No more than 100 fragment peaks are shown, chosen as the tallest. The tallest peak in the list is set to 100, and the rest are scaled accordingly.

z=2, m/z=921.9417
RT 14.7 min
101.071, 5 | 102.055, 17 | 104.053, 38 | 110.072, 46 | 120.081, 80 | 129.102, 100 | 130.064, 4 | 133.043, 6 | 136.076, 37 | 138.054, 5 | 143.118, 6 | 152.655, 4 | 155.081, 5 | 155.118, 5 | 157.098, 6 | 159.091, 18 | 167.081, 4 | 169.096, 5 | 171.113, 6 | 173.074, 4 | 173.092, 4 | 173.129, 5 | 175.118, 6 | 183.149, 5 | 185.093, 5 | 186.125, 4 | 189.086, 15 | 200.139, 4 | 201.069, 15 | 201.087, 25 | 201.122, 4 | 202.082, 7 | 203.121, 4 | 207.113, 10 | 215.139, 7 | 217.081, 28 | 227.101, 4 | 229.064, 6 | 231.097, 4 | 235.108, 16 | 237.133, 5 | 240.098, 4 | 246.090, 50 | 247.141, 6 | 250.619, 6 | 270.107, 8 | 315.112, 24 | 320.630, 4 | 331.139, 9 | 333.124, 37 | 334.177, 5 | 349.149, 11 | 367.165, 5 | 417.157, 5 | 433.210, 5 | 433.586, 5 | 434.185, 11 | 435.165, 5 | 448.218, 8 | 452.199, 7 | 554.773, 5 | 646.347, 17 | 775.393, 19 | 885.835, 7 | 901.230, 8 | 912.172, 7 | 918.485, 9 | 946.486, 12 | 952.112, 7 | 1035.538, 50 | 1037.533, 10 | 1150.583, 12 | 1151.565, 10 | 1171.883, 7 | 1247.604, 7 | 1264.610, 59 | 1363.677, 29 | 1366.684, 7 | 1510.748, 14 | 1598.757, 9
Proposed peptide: MNSFVNDIFERIASEA (99%)
Molecular formula: C80H123N21O27S; Bonds covered: 8 of 15; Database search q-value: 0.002
Fragment assignments: 102.055 = Imm-E | 104.053 = Imm-M | 120.081 = Imm-F | 189.086 = int SE-CO | 201.087 = y2-H2O | 202.082 = int NS | 207.113 = int SF-CO | 217.081 = int SE | 229.064 = b2-NH3 | 235.108 = int SF | 246.090 = b2 | 247.141 = int FV | 315.112 = b3-H2O | 331.139 = int NSF-H2O | 333.124 = b3 | 334.177 = int SFV | 349.149 = int NSF | 448.218 = int NSFV | 646.347 = y6 | 775.393 = y7 | 1035.538 = y9 | 1150.583 = y10 | 1264.610 = y11 | 1363.677 = y12 | 1510.748 = y13

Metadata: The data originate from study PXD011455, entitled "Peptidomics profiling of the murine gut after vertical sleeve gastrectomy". The sample material stems from Mus musculus. Recorded for this sample: extract: 80% acetonitrile supernatant, HLB solid phase extraction, reduced and alkylated peptides. No protease was used to prepare these peptides. Analysis was carried out on Q Exactive.